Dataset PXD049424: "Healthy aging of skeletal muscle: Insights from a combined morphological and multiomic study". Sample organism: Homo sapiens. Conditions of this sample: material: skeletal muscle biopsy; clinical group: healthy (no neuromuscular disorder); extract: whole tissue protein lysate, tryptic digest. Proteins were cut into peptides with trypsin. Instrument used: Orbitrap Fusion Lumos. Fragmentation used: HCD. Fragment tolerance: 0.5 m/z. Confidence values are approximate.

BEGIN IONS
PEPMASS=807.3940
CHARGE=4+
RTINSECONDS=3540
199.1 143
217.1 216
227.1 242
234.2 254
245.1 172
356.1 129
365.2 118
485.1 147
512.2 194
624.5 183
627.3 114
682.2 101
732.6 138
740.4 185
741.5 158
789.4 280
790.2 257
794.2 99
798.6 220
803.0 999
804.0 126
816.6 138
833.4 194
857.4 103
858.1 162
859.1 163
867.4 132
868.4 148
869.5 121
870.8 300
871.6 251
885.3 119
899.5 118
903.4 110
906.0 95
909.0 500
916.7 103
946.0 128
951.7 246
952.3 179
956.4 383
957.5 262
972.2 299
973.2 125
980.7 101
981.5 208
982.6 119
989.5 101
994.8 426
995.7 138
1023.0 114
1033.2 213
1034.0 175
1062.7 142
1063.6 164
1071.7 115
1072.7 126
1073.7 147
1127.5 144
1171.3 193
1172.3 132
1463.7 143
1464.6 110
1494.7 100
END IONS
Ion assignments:
234.2: y2+
365.2: y3+
512.2: y4+
627.3: y5+
740.4: y6+
956.4: y8+
624.5: y10++
1463.7: y12+
732.6: y12++
789.4: y13++
972.2: y16++
1023.0: y17++
682.2: y17+++
1171.3: y20++
833.4: y21+++
870.8: y22+++
909.0: y23+++
951.7: y24+++
994.8: y25+++
1033.2: y26+++
245.1: b2+
885.3: b7+
1071.7: b18++
227.1: b2-H2O+
356.1: b3-H2O+
485.1: b4-H2O+
868.4: b7-NH3+
1494.7: b13-H2O+
816.6: b14-H2O++
916.7: b16-H2O++
1062.7: b18-H2O++
217.1: a2+ or y2-NH3+
857.4: y14++ or a7+
867.4: b7-H2O+ or b22+++
957.5: y8+ isotope
1464.6: y12+ isotope
Best candidate: EDEELLRPVTTTQHLSEYKSELDFMSK as its M+1 isotope (possible); or EDEELLRPVTTTQ[+0.9840]HLSEYKSELDFMSK (unlikely)
Observed mass: 3225.547 Da (M+1 peak)